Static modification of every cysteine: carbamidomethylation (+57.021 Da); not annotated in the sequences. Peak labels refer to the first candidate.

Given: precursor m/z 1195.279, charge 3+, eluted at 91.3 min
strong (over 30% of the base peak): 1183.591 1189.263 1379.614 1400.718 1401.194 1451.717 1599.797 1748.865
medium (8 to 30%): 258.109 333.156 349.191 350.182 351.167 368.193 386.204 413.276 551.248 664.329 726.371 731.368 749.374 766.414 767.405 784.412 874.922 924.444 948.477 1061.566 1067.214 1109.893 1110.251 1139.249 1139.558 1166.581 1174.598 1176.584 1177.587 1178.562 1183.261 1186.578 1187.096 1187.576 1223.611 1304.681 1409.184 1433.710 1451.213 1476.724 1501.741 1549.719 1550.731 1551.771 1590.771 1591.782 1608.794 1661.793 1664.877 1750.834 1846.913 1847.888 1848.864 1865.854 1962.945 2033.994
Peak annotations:
b2: 258.11
y3: 349.19
b3-H2O: 368.19
b3: 386.20
y5: 551.25
y6: 664.33
b13++: 726.37
b7-H2O: 766.41
b7-NH3: 767.41
b7: 784.41
y17++: 874.92
y9: 948.48
y10: 1061.57
b10: 1139.56
y23++: 1166.58
y11: 1176.58
y11 isotope: 1177.59
precursor-H2O+++: 1189.26
y12: 1304.68
y27++: 1400.72
b13-H2O: 1433.71
y28++: 1451.21
b13: 1451.72
y14: 1476.72
y29++: 1501.74
b30-H2O++: 1551.77
y15: 1590.77
y15 isotope: 1591.78
y31++: 1599.80
y16: 1661.79
y17: 1748.87
y19: 1962.95
y20: 2033.99
Match: (+42.01)-QSKPVTTPEEIAQVATISANGDKDIGNIISDAMK
Est. probability: 0.80

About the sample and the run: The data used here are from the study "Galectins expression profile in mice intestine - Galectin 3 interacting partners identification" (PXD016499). This sample is of Mus musculus origin. Recorded for this sample: strain: C57BL/6; material: jejunum enterocytes. Digested with trypsin. Frag. method: HCD.